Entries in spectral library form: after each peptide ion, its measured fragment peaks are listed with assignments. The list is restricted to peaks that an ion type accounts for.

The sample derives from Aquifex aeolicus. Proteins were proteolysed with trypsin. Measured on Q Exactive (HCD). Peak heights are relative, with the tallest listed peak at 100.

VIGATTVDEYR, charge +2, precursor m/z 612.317
171.112 = 2 <internal IG>
175.119 = 12 <y1>
185.165 = 61 <a2>
201.122 = 2 <internal TV>
213.160 = 16 <b2>
270.181 = 13 <b3>
338.183 = 8 <y2>
467.223 = 6 <y3>
582.250 = 8 <y4>
681.321 = 7 <y5>
782.368 = 15 <y6>
883.415 = 27 <y7>
954.455 = 6 <y8>
993.469 = 8 <y9-H2O>
1011.474 = 100 <y9>
1124.556 = 5 <y10>
Assignment confidence: 0.99

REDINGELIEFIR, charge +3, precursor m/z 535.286
159.076 = 3 <internal GE-CO>
172.071 = 2 <internal NG>
175.119 = 24 <y1>
187.071 = 10 <internal GE>
199.180 = 14 <internal LI-CO>
215.139 = 8 <internal EL-CO>
227.175 = 6 <internal LI>
243.133 = 9 <internal EL>
249.124 = 2 <b4-NH3++>
271.176 = 6 <y2-NH3>
277.118 = 3 <internal EF>
286.148 = 2 <b2>
288.202 = 10 <y2>
339.203 = 4 <y5++>
343.167 = 7 <b6++>
390.204 = 4 <internal IEF>
398.682 = 5 <b7-H2O++>
401.177 = 27 <b3>
418.244 = 3 <y3-NH3>
435.271 = 39 <y3>
496.256 = 2 <b4-H2O>
514.261 = 24 <b4>
546.303 = 7 <y4-H2O>
564.314 = 100 <y4>
628.306 = 17 <b5>
657.330 = 4 <a6>
667.320 = 4 <b6-H2O>
677.397 = 72 <y5>
685.326 = 35 <b6>
786.371 = 13 <a7>
790.481 = 40 <y6>
796.359 = 4 <b7-H2O>
797.343 = 17 <b7-NH3>
814.368 = 89 <b7>
899.456 = 13 <a8>
909.440 = 3 <b8-H2O>
910.426 = 10 <b8-NH3>
919.528 = 4 <y7>
927.453 = 38 <b8>
976.541 = 7 <y8>
1169.583 = 3 <b10>
Assignment confidence: 0.99

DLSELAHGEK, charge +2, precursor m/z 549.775
201.124 = 100 <a2>
229.119 = 24 <b2>
435.719 = 9 <y8++>
452.225 = 7 <y4-H2O>
470.238 = 12 <y4>
541.274 = 15 <y5>
654.354 = 25 <y6>
783.408 = 10 <y7>
870.429 = 54 <y8>
Assignment confidence: 0.99

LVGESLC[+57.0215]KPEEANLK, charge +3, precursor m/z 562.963
159.076 = 4 <internal GE-CO>
173.128 = 4 <internal SL-CO>
183.113 = 13 <internal SL-H2O>
185.165 = 100 <a2>
187.071 = 8 <internal GE>
200.139 = 22 <internal NL-CO>
201.123 = 4 <internal SL>
213.160 = 26 <b2>
228.134 = 7 <internal NL>
260.197 = 8 <y2>
270.181 = 4 <b3>
289.133 = 19 <internal C[+57.0215]K>
374.240 = 4 <y3>
387.187 = 5 <internal GESL>
445.276 = 7 <y4>
544.773 = 9 <y9++>
601.320 = 5 <y10++>
644.831 = 28 <y11++>
709.352 = 7 <y12++>
728.858 = 6 <y13-H2O++>
729.355 = 7 <y13-NH3++>
737.863 = 96 <y13++>
787.398 = 23 <y14++>
800.420 = 56 <y7>
928.511 = 15 <y8>
1088.539 = 17 <y9>
Assignment confidence: 0.99

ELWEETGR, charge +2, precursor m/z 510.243
158.092 = 4 <y1-NH3>
159.092 = 100 <Imm-W>
175.119 = 10 <y1>
215.139 = 80 <a2>
225.123 = 9 <b2-H2O>
232.140 = 14 <y2>
243.133 = 12 <b2>
288.136 = 4 <internal WE-CO>
316.129 = 9 <internal WE>
316.162 = 4 <y3-NH3>
333.187 = 29 <y3>
380.667 = 28 <y6-NH3++>
389.178 = 4 <y6++>
411.200 = 16 <b3-H2O>
444.219 = 8 <y4-H2O>
462.231 = 66 <y4>
573.263 = 22 <y5-H2O>
591.273 = 95 <y5>
777.352 = 99 <y6>
Assignment confidence: 0.99

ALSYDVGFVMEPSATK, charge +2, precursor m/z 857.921
157.133 = 30 <a2>
185.128 = 27 <b2>
187.107 = 18 <internal DV-CO>
201.123 = 8 <internal LS>
215.103 = 13 <internal DV>
223.106 = 20 <internal SY-CO>
244.165 = 7 <a3>
248.161 = 6 <y2>
251.102 = 12 <internal SY>
254.150 = 11 <b3-H2O>
272.159 = 23 <b3>
279.097 = 6 <internal YD>
304.163 = 5 <internal VGF>
357.176 = 6 <internal PSAT>
366.128 = 33 <internal SYD>
479.211 = 8 <internal LSYD>
503.281 = 91 <y5>
532.238 = 8 <b5-H2O>
550.251 = 10 <b5>
614.312 = 7 <y6-H2O>
631.309 = 5 <b6-H2O>
632.325 = 17 <y6>
706.338 = 6 <b7>
763.365 = 39 <y7>
862.432 = 39 <y8>
1009.500 = 20 <y9>
1066.521 = 100 <y10>
1165.596 = 24 <y11>
1280.620 = 25 <y12>
1443.694 = 9 <y13>
1530.725 = 14 <y14>
Assignment confidence: 0.99